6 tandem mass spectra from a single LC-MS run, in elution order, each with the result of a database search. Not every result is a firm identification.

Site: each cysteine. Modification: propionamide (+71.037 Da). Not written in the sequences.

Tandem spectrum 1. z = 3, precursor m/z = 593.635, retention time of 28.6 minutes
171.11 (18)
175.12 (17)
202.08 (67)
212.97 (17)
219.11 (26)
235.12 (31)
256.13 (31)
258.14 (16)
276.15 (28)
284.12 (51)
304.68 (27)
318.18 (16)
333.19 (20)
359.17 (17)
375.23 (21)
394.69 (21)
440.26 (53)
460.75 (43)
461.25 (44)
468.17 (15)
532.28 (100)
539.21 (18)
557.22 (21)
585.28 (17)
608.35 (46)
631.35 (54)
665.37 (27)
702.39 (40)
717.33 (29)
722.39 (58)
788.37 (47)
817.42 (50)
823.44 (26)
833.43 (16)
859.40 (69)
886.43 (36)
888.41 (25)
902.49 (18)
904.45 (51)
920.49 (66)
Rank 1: PHPGEGAAAAPTGGPAPPAR
Reliability: 0.99
Assigned peaks: 175.12 (y1); 235.12 (b2); 256.13 (internal PTG); 284.12 (internal PGE); 304.68 (y6++); 333.19 (y7++); 359.17 (b8++); 394.69 (b9++); 440.26 (y4); 460.75 (y10++); 461.25 (y10++ isotope); 608.35 (y6); 665.37 (y7); 717.33 (b8); 722.39 (y8); 788.37 (b9); 823.44 (y9); 859.40 (b10); 902.49 (y10-H2O); 920.49 (y10)

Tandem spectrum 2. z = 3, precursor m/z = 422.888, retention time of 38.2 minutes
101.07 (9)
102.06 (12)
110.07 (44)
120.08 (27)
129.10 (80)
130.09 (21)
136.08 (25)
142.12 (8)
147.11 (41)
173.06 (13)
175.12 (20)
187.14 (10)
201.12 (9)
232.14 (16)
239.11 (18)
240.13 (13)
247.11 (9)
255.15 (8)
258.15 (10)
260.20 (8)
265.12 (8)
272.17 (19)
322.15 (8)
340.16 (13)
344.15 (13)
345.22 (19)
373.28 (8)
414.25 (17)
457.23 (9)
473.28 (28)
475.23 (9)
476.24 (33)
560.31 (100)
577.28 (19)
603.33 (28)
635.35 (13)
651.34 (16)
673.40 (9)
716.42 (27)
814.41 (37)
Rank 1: no peptide assigned

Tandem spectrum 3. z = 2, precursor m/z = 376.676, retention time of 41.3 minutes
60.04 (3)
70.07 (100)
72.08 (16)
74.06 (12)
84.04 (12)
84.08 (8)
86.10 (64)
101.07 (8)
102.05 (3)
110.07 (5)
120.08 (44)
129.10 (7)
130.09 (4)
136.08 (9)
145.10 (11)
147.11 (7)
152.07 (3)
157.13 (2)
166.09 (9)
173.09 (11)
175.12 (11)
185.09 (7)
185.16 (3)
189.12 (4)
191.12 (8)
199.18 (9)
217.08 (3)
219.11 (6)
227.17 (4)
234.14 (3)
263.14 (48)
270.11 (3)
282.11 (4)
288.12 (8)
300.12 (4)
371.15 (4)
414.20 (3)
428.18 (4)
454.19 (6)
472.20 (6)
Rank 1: TADTTPF
Reliability: 0.85
Lower-ranked matches: another sequence or form [0.15]
Assigned peaks: 70.07 (imm(P)); 74.06 (a1); 120.08 (imm(F)); 145.10 (a2); 166.09 (y1); 173.09 (b2); 217.08 (internal DT); 263.14 (y2); 270.11 (b3-H2O); 288.12 (b3); 371.15 (b4-H2O); 472.20 (b5-H2O)

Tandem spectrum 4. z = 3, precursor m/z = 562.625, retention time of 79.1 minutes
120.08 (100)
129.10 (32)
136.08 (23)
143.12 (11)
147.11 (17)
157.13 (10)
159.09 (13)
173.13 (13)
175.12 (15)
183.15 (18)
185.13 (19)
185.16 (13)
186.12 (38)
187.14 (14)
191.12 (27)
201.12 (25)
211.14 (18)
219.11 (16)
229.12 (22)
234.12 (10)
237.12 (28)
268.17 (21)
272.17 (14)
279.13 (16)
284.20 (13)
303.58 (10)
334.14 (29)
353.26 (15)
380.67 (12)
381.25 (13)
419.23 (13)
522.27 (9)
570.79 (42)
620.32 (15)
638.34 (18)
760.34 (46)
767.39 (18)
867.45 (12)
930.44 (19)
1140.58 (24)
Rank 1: FADIVPLGLPHM(+31.99)TSR
Reliability: 0.85
Lower-ranked matches: another sequence or form [0.15]
Assigned peaks: 120.08 (imm(F)); 175.12 (y1); 183.15 (internal PL-CO); 191.12 (a2); 201.12 (internal DI-CO); 211.14 (internal PL); 219.11 (b2); 229.12 (internal DI); 268.17 (internal PLG); 284.20 (internal LGL); 334.14 (b3); 380.67 (y6++); 522.27 (y9++); 570.79 (y10++); 760.34 (y6); 930.44 (y8); 1140.58 (y10)

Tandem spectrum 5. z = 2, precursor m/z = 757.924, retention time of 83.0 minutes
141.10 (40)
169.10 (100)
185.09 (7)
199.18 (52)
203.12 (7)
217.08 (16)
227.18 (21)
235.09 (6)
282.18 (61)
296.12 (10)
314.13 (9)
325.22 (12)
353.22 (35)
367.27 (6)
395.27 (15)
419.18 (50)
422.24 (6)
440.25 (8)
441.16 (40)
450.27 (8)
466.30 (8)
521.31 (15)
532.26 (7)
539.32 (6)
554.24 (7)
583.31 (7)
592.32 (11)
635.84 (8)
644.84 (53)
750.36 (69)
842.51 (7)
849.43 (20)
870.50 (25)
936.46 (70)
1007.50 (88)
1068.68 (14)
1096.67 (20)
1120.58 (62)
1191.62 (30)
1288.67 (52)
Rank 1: not identified

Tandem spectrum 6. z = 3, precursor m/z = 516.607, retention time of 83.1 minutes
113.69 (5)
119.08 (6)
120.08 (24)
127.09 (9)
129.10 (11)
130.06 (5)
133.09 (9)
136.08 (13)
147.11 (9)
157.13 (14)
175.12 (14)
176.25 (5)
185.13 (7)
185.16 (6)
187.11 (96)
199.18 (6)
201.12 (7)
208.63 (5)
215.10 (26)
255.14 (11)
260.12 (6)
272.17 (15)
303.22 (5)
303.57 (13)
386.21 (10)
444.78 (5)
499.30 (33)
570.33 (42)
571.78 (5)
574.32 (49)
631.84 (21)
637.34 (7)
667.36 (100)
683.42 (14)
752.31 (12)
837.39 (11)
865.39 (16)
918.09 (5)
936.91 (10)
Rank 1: DVADIESILALNPR + a sodium ion in place of a proton (+21.982 Da) (site open)
Reliability: 0.90
Assigned peaks: 157.13 (internal LA-CO); 175.12 (y1); 185.13 (internal LA); 187.11 (a2); 201.12 (internal SI); 215.10 (b2); 255.14 (y2-NH3); 272.17 (y2); 386.21 (y3); 499.30 (y4); 570.33 (y5); 574.32 (y10++); 631.84 (y11++); 667.36 (y12++); 683.42 (y6); 752.31 (b7); 837.39 (a8); 865.39 (b8)

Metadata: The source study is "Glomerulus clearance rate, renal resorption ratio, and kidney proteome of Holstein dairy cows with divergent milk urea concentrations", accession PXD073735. The material is from Bos taurus. Protease used: trypsin. For these measurements the instrument was Q Exactive HF.